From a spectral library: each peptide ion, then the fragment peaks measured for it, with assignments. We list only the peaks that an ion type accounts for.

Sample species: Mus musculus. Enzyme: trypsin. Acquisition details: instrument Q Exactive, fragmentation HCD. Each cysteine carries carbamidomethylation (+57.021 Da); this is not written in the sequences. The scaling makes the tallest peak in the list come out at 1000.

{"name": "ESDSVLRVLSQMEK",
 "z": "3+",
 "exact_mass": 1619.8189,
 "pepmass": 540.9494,
 "mz": [129.10,130.09,147.11,175.07,189.09,199.07,203.07,216.10,258.15,270.19,276.16,314.10,385.20,401.13,407.19,495.77,543.31,552.32,601.85,622.29,636.36,645.37,702.88,735.37,746.40,769.38,834.43,868.45],
 "relInt": [344,323,328,137,95,227,94,76,109,99,127,119,87,180,149,259,66,1000,467,441,77,441,447,130,197,164,84,171],
 "ann": ["y1-H2O","y1-NH3","y1","int SD-CO","a2","b2-H2O","int SD","int SQ","y2-H2O","int LR","y2","b3-H2O","b7-H2O++","b4-H2O","y3","y8++","y9-H2O++","y9++","y10++","y5","y11-H2O++","y11++","y12++","y6","y13++","b7-H2O","y7","b8-H2O"]}
Probability correct: 99%

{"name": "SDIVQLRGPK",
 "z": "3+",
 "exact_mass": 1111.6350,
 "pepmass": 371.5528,
 "mz": [84.05,84.08,86.10,88.04,101.07,129.10,130.09,147.11,175.07,185.17,201.12,203.07,213.16,228.13,229.12,244.17,285.69,301.19,316.15,341.21,349.72,390.74,398.25,399.25,455.80,457.29,504.31,513.31,570.38,681.41,698.43,797.50],
 "relInt": [58,115,1000,25,68,89,31,47,367,386,326,319,123,76,127,49,24,54,44,204,236,20,23,818,583,85,63,282,266,128,583,248],
 "ann": ["immonium Q-NH3","immonium K-NH3","immonium L/I","immonium D","immonium Q","y1-H2O","y1-NH3","y1","a2","int IV-CO","int DI-CO","b2","int IV","int VQ","int DI","y2","y5++","y3","b3","y6-NH3++","y6++","y7-NH3++","int QLR","y7++","y8++","y4","y9-H2O++","y9++","y5","y6-NH3","y6","y7"]}
Probability correct: 99%